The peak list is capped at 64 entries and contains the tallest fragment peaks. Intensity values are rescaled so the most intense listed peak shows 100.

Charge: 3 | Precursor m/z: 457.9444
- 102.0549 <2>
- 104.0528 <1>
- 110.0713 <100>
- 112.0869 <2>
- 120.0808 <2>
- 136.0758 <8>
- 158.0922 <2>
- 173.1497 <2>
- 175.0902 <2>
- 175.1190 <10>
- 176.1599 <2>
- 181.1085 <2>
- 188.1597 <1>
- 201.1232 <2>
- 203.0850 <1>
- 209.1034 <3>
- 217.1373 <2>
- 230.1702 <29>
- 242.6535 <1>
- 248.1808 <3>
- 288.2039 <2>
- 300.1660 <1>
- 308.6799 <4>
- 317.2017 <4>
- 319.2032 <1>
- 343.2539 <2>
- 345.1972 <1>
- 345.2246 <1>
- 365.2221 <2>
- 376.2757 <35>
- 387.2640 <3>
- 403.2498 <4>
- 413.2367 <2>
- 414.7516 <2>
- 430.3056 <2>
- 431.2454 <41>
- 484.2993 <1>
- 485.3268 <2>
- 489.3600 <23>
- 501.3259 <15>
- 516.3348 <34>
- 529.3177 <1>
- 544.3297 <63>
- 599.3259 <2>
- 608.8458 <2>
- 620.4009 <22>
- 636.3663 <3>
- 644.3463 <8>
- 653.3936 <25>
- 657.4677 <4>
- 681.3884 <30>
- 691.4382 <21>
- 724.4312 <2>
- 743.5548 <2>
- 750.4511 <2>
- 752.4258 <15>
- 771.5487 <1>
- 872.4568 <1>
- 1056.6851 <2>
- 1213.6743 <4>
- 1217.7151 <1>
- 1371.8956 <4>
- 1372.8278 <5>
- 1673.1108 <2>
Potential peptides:
1. (tmt)-SNLHAMIK(tmt), probability 99%
Mods: a TMT 6/10/11-plex tag on the N-terminus and a TMT 6/10/11-plex tag on K8
Formula: C55[13C]8H108N14[15N]2O15S
Precursor mass error: +0.3 ppm
Backbone bonds with an ion: 7 of 7
Protein's organism: Homo sapiens
Measured neutral mass: 1370.811 Da
Order not fixed by the main ion series: none
Fragment annotation:
  110.0713 immonium H
  544.3297 b3
  431.2454 b2
  376.2757 y1
  516.3348 a3
  681.3884 b4
  230.1702 intact tag
  653.3936 a4
  489.3600 y2
  620.4009 y3
  691.4382 y4
  752.4258 b5
  317.2017 b1
  403.2498 a2
  209.1034 internal HA
  181.1085 internal HA-CO
  413.2367 b2-H2O
  175.0902 internal AM-CO
  414.7516 y5++
  724.4312 a5
  104.0528 immonium M
  203.0850 internal AM

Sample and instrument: The biological source of the sample is Homo sapiens. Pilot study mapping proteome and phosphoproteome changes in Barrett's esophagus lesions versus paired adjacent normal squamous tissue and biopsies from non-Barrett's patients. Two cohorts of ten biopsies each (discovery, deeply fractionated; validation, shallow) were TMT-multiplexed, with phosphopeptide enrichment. Sample conditions: material: esophageal biopsy; multiplexed: Barrett's esophagus, paired adjacent normal and non-Barrett's control biopsies. The digest was prepared with trypsin. Instrument: Q Exactive HF-X. Fragment m/z values are singly charged equivalents where a charge could be assigned, and as recorded otherwise.